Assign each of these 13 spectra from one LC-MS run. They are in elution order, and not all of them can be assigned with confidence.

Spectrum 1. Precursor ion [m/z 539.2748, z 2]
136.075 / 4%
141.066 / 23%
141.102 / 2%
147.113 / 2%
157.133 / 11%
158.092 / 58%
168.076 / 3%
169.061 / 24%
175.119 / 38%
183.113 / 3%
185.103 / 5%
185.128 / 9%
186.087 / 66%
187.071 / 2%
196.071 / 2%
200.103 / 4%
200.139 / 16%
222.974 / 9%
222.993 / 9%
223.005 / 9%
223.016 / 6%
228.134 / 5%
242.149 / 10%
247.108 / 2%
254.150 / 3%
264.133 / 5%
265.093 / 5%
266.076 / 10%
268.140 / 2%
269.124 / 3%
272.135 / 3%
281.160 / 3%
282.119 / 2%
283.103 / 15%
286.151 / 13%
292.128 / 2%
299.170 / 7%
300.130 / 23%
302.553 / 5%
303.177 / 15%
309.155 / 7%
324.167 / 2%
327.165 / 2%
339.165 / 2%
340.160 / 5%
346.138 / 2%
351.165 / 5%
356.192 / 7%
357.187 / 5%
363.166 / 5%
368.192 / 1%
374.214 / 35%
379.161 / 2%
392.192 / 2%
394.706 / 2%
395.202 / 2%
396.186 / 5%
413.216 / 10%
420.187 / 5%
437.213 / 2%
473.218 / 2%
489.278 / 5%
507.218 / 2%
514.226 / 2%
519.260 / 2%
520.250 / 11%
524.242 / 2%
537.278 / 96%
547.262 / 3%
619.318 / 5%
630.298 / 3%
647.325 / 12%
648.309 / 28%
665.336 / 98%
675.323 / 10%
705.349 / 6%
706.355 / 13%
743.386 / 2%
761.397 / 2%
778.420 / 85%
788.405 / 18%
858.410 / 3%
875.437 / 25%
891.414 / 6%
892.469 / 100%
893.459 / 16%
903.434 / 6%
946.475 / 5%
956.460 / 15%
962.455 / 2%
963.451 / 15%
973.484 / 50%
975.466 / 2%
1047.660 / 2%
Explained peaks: 175.119 is y_1 +R | 303.177 is y_2 +Q | 374.214 is y_3 +A | 537.278 is y_4 +Y | 665.336 is y_5 +Q | 778.420 is y_6 +L | 892.469 is y_7 +N | 186.087 is b_2 +NA | 300.130 is b_3 +N | 413.216 is b_4 +L | 903.434 is b_8 | 286.151 is y_2-NH3 | 357.187 is y_3-NH3 | 520.250 is y_4-NH3 | 648.309 is y_5-NH3 | 761.397 is y_6-NH3 | 875.437 is y_7-NH3 | 946.475 is y_8-NH3 | 168.076 is b_2-H2O | 169.061 is b_2-NH3 | 282.119 is b_3-H2O | 283.103 is b_3-NH3 | 395.202 is b_4-H2O | 396.186 is b_4-NH3 | 524.242 is b_5-NH3 | 158.092 is a_2 | 272.135 is a_3 | 200.103 is int. AQ | 200.139 is int. NL-CO | 228.134 is int. NL | 242.149 is int. LQ | 264.133 is int. QY-CO | 292.128 is int. QY | 299.170 is int. ANL | 356.192 is int. NLQ | 363.166 is int. QYA | 136.075 is Imm-Y
What it could be:
- NANLQYAQR 99%
Mass error: -1.2 ppm | Observed mass: 1076.535 Da

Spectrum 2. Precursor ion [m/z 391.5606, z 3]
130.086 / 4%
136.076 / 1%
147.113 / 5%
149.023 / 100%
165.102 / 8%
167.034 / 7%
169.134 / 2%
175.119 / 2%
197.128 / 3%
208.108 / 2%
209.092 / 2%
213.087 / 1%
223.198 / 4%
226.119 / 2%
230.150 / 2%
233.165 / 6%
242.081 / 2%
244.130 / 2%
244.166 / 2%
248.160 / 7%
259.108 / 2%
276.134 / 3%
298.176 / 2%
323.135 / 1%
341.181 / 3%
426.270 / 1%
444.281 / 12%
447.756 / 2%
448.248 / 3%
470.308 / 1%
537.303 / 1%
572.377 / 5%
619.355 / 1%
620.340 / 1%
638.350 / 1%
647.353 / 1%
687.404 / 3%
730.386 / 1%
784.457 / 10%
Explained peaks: 147.113 is y_1 +K | 248.160 is y_2 +T | 444.281 is y_4 +PV | 572.377 is y_5 +K | 687.404 is y_6 +D | 784.457 is y_7 +P | 130.086 is y_1-NH3 | 230.150 is y_2-H2O | 426.270 is y_4-H2O | 447.756 is y_8-H2O++ | 448.248 is y_8-NH3++ | 233.165 is a_2 | 298.176 is int. PVT | 341.181 is int. PDK | 537.303 is int. PDKPV | 638.350 is int. PDKPVT
What it could be:
- LFQPDKPVTK 99%
Mass error: -0.1 ppm | Species: Cajanus cajan | Observed mass: 1171.660 Da

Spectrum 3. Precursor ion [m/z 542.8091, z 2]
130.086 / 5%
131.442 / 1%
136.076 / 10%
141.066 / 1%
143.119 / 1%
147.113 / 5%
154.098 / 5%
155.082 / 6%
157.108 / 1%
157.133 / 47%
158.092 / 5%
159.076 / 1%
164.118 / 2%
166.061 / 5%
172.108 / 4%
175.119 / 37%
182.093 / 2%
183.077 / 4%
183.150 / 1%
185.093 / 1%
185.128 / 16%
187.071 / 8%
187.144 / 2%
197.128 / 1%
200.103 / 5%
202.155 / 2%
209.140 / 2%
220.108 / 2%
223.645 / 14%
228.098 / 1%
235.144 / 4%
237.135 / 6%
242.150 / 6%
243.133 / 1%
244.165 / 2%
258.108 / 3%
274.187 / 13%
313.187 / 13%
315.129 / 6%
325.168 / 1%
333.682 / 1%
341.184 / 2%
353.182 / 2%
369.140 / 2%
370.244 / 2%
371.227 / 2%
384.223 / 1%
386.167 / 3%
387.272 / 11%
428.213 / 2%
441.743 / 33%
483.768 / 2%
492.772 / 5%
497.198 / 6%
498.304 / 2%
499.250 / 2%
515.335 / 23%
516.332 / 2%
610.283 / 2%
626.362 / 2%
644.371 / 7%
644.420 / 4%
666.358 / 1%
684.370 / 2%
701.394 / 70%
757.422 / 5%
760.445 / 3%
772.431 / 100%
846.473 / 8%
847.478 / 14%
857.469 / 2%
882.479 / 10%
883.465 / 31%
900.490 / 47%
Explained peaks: 175.119 is y_1 +R | 274.187 is y_2 +V | 387.272 is y_3 +L | 515.335 is y_4 +Q | 644.371 is y_5 +E | 701.394 is y_6 +G | 772.431 is y_7 +A | 900.490 is y_8 +Q | 185.128 is b_2 +AL | 313.187 is b_3 +Q | 384.223 is b_4 +A | 157.108 is y_1-H2O | 158.092 is y_1-NH3 | 370.244 is y_3-NH3 | 498.304 is y_4-NH3 | 626.362 is y_5-H2O | 684.370 is y_6-NH3 | 882.479 is y_8-H2O | 883.465 is y_8-NH3 | 441.743 is y_8-H2O++ | 157.133 is a_2 | 159.076 is int. GE-CO | 172.108 is int. QA-CO | 187.071 is int. GE | 200.103 is int. QA | 242.150 is int. LQ | 258.108 is int. EQ | 315.129 is int. GEQ | 386.167 is int. QAGE | 428.213 is int. GEQL
What it could be:
- ALQAGEQLVR 99%
Mass error: -0.0 ppm | Species: Cajanus cajan | Observed mass: 1083.604 Da

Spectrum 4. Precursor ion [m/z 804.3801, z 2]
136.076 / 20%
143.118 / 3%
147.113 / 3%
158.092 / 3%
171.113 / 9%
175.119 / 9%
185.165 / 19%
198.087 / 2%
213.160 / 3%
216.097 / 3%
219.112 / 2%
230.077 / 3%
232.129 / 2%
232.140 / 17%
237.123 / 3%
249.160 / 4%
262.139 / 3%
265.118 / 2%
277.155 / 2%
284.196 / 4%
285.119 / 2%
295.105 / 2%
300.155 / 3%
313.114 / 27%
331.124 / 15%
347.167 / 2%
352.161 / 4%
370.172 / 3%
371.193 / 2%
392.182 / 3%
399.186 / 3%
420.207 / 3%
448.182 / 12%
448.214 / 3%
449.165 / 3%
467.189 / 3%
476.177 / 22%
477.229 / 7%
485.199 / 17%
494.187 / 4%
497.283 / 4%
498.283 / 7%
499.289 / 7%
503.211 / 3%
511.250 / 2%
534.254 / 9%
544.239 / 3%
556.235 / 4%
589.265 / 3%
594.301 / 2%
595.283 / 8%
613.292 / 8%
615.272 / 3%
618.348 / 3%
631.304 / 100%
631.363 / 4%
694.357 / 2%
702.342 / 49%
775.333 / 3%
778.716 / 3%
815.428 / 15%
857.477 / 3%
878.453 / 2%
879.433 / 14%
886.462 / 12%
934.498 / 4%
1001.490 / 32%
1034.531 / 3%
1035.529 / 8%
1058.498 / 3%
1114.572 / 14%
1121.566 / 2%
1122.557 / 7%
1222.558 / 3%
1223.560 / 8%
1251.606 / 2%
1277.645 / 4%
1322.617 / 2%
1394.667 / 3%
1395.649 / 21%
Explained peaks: 147.113 is y_1 +K | 262.139 is y_2 +D | 420.207 is y_4 +SA | 477.229 is y_5 +G | 534.254 is y_6 +G | 631.304 is y_7 +P | 702.342 is y_8 +A | 815.428 is y_9 +I | 886.462 is y_10 +A | 1001.490 is y_11 +D | 1114.572 is y_12 +I | 1277.645 is y_13 +Y | 230.077 is b_3 +DGG | 331.124 is b_4 +T | 494.187 is b_5 +Y | 613.292 is y_7-H2O | 313.114 is b_4-H2O | 476.177 is b_5-H2O | 589.265 is b_6-H2O | 198.087 is int. GGT-H2O | 216.097 is int. GGT | 237.123 is int. TY-CO | 249.160 is int. YI-CO | 265.118 is int. TY | 277.155 is int. YI | 300.155 is int. IDA | 370.172 is int. PGGSA | 371.193 is int. DAIA | 392.182 is int. YID | 485.199 is int. PGGSAD | 136.076 is Imm-Y
What it could be:
- DGGTYIDAIAPGGSADK 99%
Mass error: -1.1 ppm | Species: Cajanus cajan | Observed mass: 1606.746 Da

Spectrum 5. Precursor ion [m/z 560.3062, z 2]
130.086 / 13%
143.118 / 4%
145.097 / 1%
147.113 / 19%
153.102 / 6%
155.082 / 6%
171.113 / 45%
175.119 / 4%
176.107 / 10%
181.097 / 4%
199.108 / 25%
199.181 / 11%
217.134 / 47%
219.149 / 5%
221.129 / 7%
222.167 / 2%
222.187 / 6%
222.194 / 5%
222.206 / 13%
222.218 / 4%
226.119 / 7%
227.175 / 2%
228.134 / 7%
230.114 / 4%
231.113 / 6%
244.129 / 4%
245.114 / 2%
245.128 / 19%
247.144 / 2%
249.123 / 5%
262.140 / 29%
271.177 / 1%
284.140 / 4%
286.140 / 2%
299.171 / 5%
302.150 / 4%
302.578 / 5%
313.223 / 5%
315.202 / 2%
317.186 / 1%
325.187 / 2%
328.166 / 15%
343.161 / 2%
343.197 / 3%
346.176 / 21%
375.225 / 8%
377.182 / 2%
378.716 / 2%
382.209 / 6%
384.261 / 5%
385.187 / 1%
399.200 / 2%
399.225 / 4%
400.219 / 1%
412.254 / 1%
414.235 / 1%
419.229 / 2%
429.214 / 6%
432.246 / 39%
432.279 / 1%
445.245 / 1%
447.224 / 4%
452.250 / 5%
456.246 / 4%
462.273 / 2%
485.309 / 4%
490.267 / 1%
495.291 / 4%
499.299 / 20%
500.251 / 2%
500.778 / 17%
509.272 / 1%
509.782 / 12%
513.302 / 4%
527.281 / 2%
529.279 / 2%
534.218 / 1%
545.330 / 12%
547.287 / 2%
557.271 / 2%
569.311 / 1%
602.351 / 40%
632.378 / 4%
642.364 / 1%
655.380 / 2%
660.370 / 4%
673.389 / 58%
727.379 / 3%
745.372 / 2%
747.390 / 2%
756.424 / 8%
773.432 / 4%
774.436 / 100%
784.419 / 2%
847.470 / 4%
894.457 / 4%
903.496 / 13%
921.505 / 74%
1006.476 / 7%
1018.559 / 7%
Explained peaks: 147.113 is y_1 +K | 262.140 is y_2 +D | 375.225 is y_3 +L | 432.246 is y_4 +G | 545.330 is y_5 +L | 602.351 is y_6 +G | 673.389 is y_7 +A | 774.436 is y_8 +T | 921.505 is y_9 +F | 1018.559 is y_10 +P | 509.782 is y_10++ | 199.108 is b_2 +TP | 346.176 is b_3 +F | 447.224 is b_4 +T | 130.086 is y_1-NH3 | 244.129 is y_2-H2O | 245.114 is y_2-NH3 | 414.235 is y_4-H2O | 655.380 is y_7-H2O | 756.424 is y_8-H2O | 378.716 is y_8-H2O++ | 903.496 is y_9-H2O | 452.250 is y_9-H2O++ | 500.778 is y_10-H2O++ | 181.097 is b_2-H2O | 328.166 is b_3-H2O | 429.214 is b_4-H2O | 500.251 is b_5-H2O | 557.271 is b_6-H2O | 727.379 is b_8-H2O | 171.113 is a_2 | 419.229 is a_4 | 217.134 is int. PF-CO | 221.129 is int. FT-CO | 228.134 is int. GLG | 230.114 is int. TAG | 231.113 is int. FT-H2O | 245.128 is int. PF | 249.123 is int. FT | 286.140 is int. GLD | 299.171 is int. AGLG | 343.197 is int. TAGL | 377.182 is int. FTAG | 399.225 is int. LGLD
What it could be:
- TPFTAGLGLDK 99%
Mass error: +0.6 ppm | Species: Cajanus cajan | Observed mass: 1118.598 Da

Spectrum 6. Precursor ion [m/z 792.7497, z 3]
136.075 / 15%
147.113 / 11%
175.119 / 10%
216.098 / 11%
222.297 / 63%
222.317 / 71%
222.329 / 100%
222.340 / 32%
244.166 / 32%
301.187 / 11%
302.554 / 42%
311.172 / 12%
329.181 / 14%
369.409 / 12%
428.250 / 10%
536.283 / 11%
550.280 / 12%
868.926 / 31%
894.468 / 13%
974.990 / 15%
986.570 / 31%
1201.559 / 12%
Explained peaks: 147.113 is y_1 +K | 244.166 is y_2 +P | 1201.559 is y_10 | 868.926 is y_15++ | 974.990 is y_17++ +VI | 216.098 is b_3 +AGS | 329.181 is b_4 +L | 428.250 is b_5 +V | 311.172 is b_4-H2O | 301.187 is a_4
What it could be:
- AGSLVVIHGDLIHQSFENQSPK 90%
Mass error: +1.6 ppm | Species: Cajanus cajan | Observed mass: 2375.227 Da

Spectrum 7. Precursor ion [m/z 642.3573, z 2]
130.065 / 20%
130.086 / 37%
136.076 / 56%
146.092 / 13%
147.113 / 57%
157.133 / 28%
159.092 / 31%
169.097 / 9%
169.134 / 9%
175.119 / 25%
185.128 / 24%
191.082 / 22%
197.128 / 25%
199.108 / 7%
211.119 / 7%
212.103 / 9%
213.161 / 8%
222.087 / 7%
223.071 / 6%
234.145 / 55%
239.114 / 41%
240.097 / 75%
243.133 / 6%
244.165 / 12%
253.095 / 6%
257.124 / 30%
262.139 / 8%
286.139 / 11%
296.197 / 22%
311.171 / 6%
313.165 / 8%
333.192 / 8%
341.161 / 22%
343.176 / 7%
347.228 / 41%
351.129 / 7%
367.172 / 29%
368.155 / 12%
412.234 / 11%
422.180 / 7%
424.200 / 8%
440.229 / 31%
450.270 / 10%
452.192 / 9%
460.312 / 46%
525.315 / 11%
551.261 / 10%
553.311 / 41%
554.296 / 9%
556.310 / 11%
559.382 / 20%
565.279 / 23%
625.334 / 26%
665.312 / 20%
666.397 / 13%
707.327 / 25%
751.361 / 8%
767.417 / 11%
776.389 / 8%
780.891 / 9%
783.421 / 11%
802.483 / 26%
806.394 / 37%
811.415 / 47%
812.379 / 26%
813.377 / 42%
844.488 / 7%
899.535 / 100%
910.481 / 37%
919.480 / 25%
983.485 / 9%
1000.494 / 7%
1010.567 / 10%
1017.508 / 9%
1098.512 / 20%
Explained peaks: 147.113 is y_1 +K | 234.145 is y_2 +S | 347.228 is y_3 +L | 460.312 is y_4 +L | 559.382 is y_5 +V | 802.483 is y_7 +GW | 899.535 is y_8 +P | 450.270 is y_8++ | 257.124 is b_2 +QQ | 130.086 is y_1-NH3 | 1010.567 is y_9-NH3 | 239.114 is b_2-H2O | 240.097 is b_2-NH3 | 367.172 is b_3-H2O | 368.155 is b_3-NH3 | 707.327 is b_6-H2O | 806.394 is b_7-H2O | 919.480 is b_8-H2O | 213.161 is int. VL | 341.161 is int. PGW | 343.176 is int. GWV | 440.229 is int. PGWV | 553.311 is int. PGWVL | 666.397 is int. PGWVLL | 159.092 is Imm-W
What it could be:
- QQQPGWVLLSK 99%
Mass error: -2.6 ppm | Species: Cajanus cajan | Observed mass: 1282.700 Da

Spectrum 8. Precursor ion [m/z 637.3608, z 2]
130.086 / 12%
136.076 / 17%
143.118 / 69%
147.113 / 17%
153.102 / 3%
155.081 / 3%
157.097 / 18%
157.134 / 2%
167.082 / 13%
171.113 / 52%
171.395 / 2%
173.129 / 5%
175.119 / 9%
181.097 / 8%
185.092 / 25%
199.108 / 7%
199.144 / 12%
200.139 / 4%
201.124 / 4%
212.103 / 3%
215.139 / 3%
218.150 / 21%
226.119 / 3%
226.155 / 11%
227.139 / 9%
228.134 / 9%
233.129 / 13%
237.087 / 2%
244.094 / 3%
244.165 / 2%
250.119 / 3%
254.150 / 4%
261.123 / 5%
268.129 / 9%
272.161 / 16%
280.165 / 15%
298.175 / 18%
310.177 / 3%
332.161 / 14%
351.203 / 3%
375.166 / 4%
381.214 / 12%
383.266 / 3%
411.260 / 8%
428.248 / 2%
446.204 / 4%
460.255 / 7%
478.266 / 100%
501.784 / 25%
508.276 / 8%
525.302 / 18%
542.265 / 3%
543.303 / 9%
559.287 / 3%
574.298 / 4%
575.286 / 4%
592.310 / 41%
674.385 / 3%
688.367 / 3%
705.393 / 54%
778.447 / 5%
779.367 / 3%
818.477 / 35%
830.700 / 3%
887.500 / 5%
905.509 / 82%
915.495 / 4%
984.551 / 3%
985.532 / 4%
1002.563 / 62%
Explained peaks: 147.113 is y_1 +K | 218.150 is y_2 +A | 381.214 is y_3 +Y | 478.266 is y_4 +P | 592.310 is y_5 +N | 705.393 is y_6 +L | 818.477 is y_7 +I | 905.509 is y_8 +S | 1002.563 is y_9 +P | 501.784 is y_9++ | 171.113 is b_2 +GL | 272.161 is b_3 +T | 130.086 is y_1-NH3 | 200.139 is y_2-H2O | 201.124 is y_2-NH3 | 460.255 is y_4-H2O | 575.286 is y_5-NH3 | 688.367 is y_6-NH3 | 887.500 is y_8-H2O | 984.551 is y_9-H2O | 985.532 is y_9-NH3 | 543.303 is y_10-H2O++ | 153.102 is b_2-H2O | 254.150 is b_3-H2O | 351.203 is b_4-H2O | 778.447 is b_8-H2O | 143.118 is a_2 | 244.165 is a_3 | 157.097 is int. PS-CO | 167.082 is int. PS-H2O | 181.097 is int. TP-H2O | 185.092 is int. PS | 199.108 is int. TP | 212.103 is int. NP | 215.139 is int. LT | 228.134 is int. LN | 233.129 is int. PY-CO | 261.123 is int. PY | 280.165 is int. PSI-H2O | 298.175 is int. PSI | 332.161 is int. PYA | 375.166 is int. NPY | 411.260 is int. PSIL | 428.248 is int. SILN | 446.204 is int. NPYA | 525.302 is int. PSILN | 136.076 is Imm-Y
What it could be:
- GLTPSILNPYAK 99%
Mass error: -0.6 ppm | Species: Cajanus cajan | Observed mass: 1272.707 Da

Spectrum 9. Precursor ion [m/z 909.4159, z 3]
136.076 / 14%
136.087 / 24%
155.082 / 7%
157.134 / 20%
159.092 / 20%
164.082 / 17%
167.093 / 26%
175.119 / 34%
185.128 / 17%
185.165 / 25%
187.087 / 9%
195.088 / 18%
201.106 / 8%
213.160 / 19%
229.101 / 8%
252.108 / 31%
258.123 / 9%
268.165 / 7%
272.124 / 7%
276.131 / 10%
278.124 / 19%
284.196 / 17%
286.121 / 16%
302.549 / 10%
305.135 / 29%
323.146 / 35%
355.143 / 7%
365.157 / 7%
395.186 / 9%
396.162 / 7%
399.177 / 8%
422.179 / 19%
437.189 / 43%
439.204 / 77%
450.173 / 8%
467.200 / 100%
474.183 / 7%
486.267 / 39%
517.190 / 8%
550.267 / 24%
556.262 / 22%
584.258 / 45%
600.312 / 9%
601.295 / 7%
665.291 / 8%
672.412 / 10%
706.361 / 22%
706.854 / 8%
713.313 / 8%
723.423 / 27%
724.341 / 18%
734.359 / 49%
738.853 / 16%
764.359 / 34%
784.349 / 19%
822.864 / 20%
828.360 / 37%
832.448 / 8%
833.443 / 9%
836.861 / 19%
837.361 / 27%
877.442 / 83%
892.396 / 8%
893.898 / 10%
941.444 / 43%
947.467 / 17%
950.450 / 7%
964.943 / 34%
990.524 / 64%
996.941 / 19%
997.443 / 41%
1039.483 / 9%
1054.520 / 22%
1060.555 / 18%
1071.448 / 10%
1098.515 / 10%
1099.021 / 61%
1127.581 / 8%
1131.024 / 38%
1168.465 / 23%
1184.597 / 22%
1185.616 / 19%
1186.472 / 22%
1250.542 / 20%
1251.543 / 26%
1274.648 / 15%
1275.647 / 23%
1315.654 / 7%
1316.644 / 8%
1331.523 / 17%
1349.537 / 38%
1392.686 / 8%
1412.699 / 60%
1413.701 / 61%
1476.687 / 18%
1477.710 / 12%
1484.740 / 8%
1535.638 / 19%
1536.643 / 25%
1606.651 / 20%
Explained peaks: 175.119 is y_1 +R | 550.267 is y_4 +EVM[Oxidation] | 665.291 is y_5 +D | 828.360 is y_6 +Y | 941.444 is y_7 +L | 1054.520 is y_8 +I | 1476.687 is y_12 | 738.853 is y_12++ | 996.941 is y_17++ | 467.200 is b_5 | 734.359 is b_8 +PGL | 1250.542 is b_13 | 1535.638 is b_16 +PMG | 836.861 is b_17++ +H | 486.267 is y_4-CH4SO | 601.295 is y_5-CH4SO | 764.359 is y_6-CH4SO | 877.442 is y_7-CH4SO | 990.524 is y_8-CH4SO | 1127.581 is y_9-CH4SO | 1315.654 is y_11-CH4SO | 1412.699 is y_12-CH4SO | 706.854 is y_12-CH4SO++ | 964.943 is y_17-CH4SO++ | 450.173 is b_5-NH3 | 439.204 is a_5 | 706.361 is a_8 | 268.165 is int. PGL | 286.121 is int. PMG | 396.162 is int. NSGH | 517.190 is int. PMGC[Carbamidomethyl]A | 136.076 is Imm-Y | 837.361 is b_17++ M+1 | 997.443 is y_17++ M+1 | 1251.543 is b_13 M+1 | 1413.701 is y_12-CH4SO M+1 | 1536.643 is b_16 M+1
What it could be:
- ANSGHPGLPMGC[Carbamidomethyl]APMGHILYDEVM[Oxidation]R 90%
Mass error: +0.9 ppm | Species: Cajanus cajan | Observed mass: 2725.226 Da

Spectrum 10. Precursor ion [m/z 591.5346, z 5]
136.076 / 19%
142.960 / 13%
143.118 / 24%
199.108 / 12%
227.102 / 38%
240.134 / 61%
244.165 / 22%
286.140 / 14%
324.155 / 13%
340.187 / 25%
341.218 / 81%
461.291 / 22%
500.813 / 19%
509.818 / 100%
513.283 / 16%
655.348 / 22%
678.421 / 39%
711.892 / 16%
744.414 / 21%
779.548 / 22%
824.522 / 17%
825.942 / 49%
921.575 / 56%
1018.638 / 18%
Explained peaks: 244.165 is y_2 +PK | 341.218 is y_3 +P | 824.522 is y_7 | 921.575 is y_8 +P | 461.291 is y_8++ | 1018.638 is y_9 +P | 509.818 is y_9++ | 286.140 is b_3 +DGI | 500.813 is y_9-H2O++ | 199.108 is int. PE-CO | 227.102 is int. PE | 324.155 is int. PPE | 340.187 is int. PEL | 678.421 is int. PPELIK | 136.076 is Imm-Y
What it could be:
- DGIAVEKPIYNHVTGLLDPPELIKPPK 60%
Observed mass: 2952.637 Da

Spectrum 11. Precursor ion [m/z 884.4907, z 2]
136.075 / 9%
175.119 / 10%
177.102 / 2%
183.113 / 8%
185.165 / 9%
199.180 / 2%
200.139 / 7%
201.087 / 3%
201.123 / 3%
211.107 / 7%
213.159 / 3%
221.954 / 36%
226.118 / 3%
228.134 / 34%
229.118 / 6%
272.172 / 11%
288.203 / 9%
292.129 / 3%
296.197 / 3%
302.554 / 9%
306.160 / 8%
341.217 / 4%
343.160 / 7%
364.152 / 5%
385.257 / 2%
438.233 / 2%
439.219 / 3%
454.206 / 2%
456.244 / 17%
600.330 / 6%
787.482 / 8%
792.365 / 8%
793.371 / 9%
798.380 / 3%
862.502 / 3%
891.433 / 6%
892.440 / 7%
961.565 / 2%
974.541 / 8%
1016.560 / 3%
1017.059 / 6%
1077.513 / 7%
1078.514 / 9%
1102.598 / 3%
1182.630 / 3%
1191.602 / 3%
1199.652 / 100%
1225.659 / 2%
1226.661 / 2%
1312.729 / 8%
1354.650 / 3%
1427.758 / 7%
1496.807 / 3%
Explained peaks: 175.119 is y_1 +R | 272.172 is y_2 +P | 385.257 is y_3 +L | 974.541 is y_8 | 1102.598 is y_9 +Q | 1199.652 is y_10 +P | 600.330 is y_10++ | 1312.729 is y_11 +I | 1427.758 is y_12 +D | 228.134 is b_2 +LN | 341.217 is b_3 +L | 456.244 is b_4 +D | 1496.807 is b_13 | 1182.630 is y_10-NH3 | 211.107 is b_2-NH3 | 438.233 is b_4-H2O | 439.219 is b_4-NH3 | 200.139 is a_2 | 201.123 is int. LD-CO | 226.118 is int. PQ | 229.118 is int. LD | 343.160 is int. NLD | 454.206 is int. PQNN
What it could be:
- LNLDIPQNNTFLLPR 99%
Mass error: -0.6 ppm | Observed mass: 1766.967 Da

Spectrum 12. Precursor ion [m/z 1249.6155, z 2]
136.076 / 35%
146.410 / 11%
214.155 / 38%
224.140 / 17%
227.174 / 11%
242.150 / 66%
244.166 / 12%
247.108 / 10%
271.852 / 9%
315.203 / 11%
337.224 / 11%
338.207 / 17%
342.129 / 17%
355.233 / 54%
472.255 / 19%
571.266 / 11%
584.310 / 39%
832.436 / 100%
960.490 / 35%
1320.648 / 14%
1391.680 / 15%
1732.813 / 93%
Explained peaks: 244.166 is y_2 +PK | 315.203 is y_3 +A | 832.436 is y_7 | 960.490 is y_9 +GA | 1320.648 is y_13 | 1391.680 is y_14 +A | 1732.813 is y_17 +PED | 242.150 is b_2 +QL | 355.233 is b_3 +I | 224.140 is b_2-H2O | 337.224 is b_3-H2O | 338.207 is b_3-NH3 | 214.155 is a_2 | 227.174 is int. LI | 342.129 is int. PED | 136.076 is Imm-Y
What it could be:
- QLIYTFPEDAATSTGAPFWSAPK 90%
Mass error: -0.0 ppm | Observed mass: 2497.216 Da

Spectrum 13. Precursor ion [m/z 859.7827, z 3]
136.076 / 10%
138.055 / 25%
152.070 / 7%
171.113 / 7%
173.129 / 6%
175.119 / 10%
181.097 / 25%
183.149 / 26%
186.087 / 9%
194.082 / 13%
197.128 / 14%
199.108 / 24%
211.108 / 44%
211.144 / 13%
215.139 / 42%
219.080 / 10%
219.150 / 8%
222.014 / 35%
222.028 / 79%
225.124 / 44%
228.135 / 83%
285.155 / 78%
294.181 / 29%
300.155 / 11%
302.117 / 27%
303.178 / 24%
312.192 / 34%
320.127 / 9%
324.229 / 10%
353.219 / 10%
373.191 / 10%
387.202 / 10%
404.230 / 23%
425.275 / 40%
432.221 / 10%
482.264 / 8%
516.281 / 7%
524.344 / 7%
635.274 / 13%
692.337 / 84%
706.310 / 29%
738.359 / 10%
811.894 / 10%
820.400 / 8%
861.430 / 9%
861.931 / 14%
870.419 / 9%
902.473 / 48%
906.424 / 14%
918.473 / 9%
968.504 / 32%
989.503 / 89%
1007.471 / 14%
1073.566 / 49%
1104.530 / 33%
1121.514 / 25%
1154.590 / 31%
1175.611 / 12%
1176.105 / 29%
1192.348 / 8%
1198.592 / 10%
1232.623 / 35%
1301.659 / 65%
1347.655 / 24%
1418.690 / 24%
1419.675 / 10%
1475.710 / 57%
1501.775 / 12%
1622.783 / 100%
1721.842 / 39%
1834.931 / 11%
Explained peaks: 175.119 is y_1 +R | 303.178 is y_3 +GA | 692.337 is y_6 +PYE | 902.473 is y_8 +PI | 989.503 is y_9 +S | 1104.530 is y_10 +D | 1232.623 is y_11 +K | 1347.655 is y_12 +D | 1418.690 is y_13 +A | 1475.710 is y_14 +G | 738.359 is y_14++ | 1622.783 is y_15 +F | 811.894 is y_15++ | 1721.842 is y_16 +V | 861.430 is y_16++ | 1834.931 is y_17 +L | 1175.611 is y_22++ | 228.135 is b_2 +VQ | 285.155 is b_3 +G | 432.221 is b_4 +F | 1073.566 is b_20++ | 211.108 is b_2-NH3 | 404.230 is a_4 | 171.113 is int. PT-CO | 181.097 is int. PT-H2O | 183.149 is int. PI-CO | 186.087 is int. QG | 197.128 is int. TI-H2O | 199.108 is int. PT | 211.144 is int. PI | 215.139 is int. TI | 294.181 is int. PTI-H2O | 312.192 is int. PTI | 425.275 is int. PTIL | 524.344 is int. PTILV | 136.076 is Imm-Y | 861.931 is y_16++ M+1 | 1176.105 is y_22++ M+1
What it could be:
- VQGFPTILVFGADKDSPIPYEGAR 99%
Mass error: -0.5 ppm | Species: Cajanus cajan | Observed mass: 2576.326 Da
Probable co-eluting peptide: AM[Oxidation]TVFWSSLAQSFTK, charge 2, m/z 860.42; its peaks: 219.080 is b_2 | 320.127 is b_3 | 482.264 is y_4 | 968.504 is y_9 | 1154.590 is y_10 | 1301.659 is y_11 | 1501.775 is y_13

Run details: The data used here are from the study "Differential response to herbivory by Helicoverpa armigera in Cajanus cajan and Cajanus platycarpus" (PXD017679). The sample material stems from Cajanus cajan. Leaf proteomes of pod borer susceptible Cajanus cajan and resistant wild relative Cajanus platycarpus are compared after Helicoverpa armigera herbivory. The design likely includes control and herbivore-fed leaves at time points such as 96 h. Enzyme: trypsin. Acquisition instrument: Q Exactive HF.